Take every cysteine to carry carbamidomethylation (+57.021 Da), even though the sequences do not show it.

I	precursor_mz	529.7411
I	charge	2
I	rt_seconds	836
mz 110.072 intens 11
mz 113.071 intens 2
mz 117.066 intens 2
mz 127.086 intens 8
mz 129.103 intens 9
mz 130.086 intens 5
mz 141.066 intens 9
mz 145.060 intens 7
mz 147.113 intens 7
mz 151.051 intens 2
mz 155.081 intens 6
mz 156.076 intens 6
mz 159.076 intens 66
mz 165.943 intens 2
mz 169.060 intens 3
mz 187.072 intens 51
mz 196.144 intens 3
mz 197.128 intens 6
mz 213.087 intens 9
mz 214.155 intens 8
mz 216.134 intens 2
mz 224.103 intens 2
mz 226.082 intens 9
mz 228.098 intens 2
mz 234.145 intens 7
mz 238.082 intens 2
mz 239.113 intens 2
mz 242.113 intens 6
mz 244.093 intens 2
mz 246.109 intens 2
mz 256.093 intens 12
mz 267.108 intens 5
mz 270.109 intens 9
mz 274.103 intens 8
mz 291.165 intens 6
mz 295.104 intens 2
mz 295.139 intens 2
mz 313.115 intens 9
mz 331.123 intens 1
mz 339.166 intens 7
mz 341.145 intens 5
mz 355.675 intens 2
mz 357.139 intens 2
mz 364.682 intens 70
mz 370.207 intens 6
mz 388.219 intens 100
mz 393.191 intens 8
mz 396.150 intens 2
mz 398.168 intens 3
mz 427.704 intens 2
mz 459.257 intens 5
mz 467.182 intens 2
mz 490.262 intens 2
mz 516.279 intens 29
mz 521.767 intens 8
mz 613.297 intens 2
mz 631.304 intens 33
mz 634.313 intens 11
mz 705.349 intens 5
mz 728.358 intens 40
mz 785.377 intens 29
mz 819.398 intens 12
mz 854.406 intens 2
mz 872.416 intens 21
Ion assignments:
147.113 → y(1)+ +K
234.145 → y(2)+ +S
291.165 → y(3)+ +G
388.219 → y(4)+ +P
459.257 → y(5)+ +A
516.279 → y(6)+ +G
631.304 → y(7)+ +D
728.358 → y(8)+ +P
364.682 → y(8)++
785.377 → y(9)+ +G
393.191 → y(9)++
872.416 → y(10)+ +S
187.072 → b(2)+ +DA
274.103 → b(3)+ +S
331.123 → b(4)+ +G
129.103 → y(1)-H2O+
130.086 → y(1)-NH3+
216.134 → y(2)-H2O+
370.207 → y(4)-H2O+
613.297 → y(7)-H2O+
355.675 → y(8)-H2O++
854.406 → y(10)-H2O+
427.704 → y(10)-H2O++
169.060 → b(2)-H2O+
256.093 → b(3)-H2O+
313.115 → b(4)-H2O+
159.076 → a(2)+
246.109 → a(3)+
117.066 → int SG-CO
127.086 → int GP-CO
145.060 → int SG
155.081 → int GP
213.087 → int PD
224.103 → int SGP-H2O
242.113 → int SGP
244.093 → int DGA
270.109 → int GPD
341.145 → int PDGA
357.139 → int SGPD
Sequence: DASGPDGAPGSK (near certain)
Mods: none
Chemical formula: C42H67N13O19
Precursor error: +0.0 ppm
Bond coverage: 10 of 11
Precursor neutral mass: 1057.468 Da

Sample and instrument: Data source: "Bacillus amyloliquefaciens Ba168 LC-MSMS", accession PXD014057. Derived from Bacillus amyloliquefaciens. Shotgun proteomic profiling of the secreted proteins of the biocontrol strain Bacillus amyloliquefaciens Ba168 to identify antimicrobial proteins active against apple blue mold (Penicillium expansum). A single culture supernatant protein sample was analysed; no comparative groups. Recorded for this sample: strain: Ba168 (CGMCC 6462); material: culture supernatant proteins; medium: inorganic nitrogen medium (glucose, ammonium sulfate); time: 72 h; extract: ammonium sulfate precipitate, tryptic digest. Digestion was done with trypsin. The instrument was Q Exactive.